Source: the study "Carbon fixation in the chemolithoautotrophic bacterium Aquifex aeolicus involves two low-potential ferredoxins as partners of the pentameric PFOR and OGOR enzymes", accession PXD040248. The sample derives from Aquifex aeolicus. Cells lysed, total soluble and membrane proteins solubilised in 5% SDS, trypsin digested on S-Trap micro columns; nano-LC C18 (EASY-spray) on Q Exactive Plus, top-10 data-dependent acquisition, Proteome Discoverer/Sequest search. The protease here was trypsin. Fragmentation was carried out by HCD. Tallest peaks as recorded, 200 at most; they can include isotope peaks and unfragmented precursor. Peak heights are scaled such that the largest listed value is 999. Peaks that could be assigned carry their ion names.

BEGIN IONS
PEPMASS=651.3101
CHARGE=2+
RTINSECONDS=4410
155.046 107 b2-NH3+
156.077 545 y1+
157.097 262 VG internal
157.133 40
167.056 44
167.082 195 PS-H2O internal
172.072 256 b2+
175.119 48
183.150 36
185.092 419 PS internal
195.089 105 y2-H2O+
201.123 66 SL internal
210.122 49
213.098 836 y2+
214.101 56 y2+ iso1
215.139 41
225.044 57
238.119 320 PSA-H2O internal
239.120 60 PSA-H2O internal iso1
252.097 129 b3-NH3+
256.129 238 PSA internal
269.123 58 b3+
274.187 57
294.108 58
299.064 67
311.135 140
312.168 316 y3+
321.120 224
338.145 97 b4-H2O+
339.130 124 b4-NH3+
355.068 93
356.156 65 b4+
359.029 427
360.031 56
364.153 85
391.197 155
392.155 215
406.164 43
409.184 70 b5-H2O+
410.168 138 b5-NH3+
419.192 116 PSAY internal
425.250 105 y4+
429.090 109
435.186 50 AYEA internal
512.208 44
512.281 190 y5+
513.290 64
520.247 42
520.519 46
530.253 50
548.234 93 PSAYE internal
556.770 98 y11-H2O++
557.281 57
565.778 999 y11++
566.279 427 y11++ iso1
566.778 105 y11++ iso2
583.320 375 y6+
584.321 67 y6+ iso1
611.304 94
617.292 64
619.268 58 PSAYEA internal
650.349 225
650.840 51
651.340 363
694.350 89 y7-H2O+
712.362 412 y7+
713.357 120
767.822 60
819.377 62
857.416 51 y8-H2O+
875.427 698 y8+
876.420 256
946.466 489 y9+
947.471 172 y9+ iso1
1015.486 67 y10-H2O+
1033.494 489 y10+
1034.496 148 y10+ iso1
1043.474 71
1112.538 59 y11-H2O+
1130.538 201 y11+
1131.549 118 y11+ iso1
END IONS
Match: GNPSAYEASLVGH, very strong
Calculated mass: 1300.6048 Da; Bonds covered: 11 of 12; Protein: Hydrogenase large subunit (mbhL2, O67092); Location: 513-525; Organism: Aquifex aeolicus; Neutral mass: 1300.606 Da; Peptide ends: one end was not made by the enzyme